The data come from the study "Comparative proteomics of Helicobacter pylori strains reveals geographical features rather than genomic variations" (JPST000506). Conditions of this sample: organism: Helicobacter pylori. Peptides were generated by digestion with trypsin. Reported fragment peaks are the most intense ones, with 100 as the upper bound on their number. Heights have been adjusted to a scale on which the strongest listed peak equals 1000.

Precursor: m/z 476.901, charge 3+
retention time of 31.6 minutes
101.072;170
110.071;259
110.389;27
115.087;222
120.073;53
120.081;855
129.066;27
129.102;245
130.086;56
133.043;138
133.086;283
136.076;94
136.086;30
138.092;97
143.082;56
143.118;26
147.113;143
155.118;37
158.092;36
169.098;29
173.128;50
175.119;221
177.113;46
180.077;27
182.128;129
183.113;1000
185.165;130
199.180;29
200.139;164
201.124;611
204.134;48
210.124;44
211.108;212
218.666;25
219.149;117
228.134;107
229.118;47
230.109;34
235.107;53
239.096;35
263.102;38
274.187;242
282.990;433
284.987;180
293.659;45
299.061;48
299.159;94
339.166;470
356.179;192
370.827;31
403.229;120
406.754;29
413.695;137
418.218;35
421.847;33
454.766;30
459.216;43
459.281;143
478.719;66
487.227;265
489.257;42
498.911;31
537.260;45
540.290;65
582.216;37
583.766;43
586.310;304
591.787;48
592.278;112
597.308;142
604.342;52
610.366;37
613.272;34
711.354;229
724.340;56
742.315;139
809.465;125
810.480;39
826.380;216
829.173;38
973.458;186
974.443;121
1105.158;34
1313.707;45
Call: EVQVFDNGHEVR (confidence 0.99)
Modified residues: none; Formula: C61H93N19O21; Matched intensity: 49%; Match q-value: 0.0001
Peak labels: 101.072 immonium Q, 110.071 immonium H, 120.081 immonium F, 158.092 y1-NH3, 175.119 y1, 200.139 int(VQ-CO), 201.124 a2, 211.108 b2-H2O, 228.134 int(VQ), 229.118 b2, 235.107 int(FD-CO), 263.102 int(FD), 274.187 y2, 299.159 y5++, 339.166 b3-H2O, 356.179 y6++, 403.229 y3, 413.695 y7++, 478.719 y8-NH3++, 487.227 y8++, 540.290 y4, 591.787 y10-H2O++, 592.278 y10-NH3++, 597.308 y5, 711.354 y6, 826.380 y7, 973.458 y8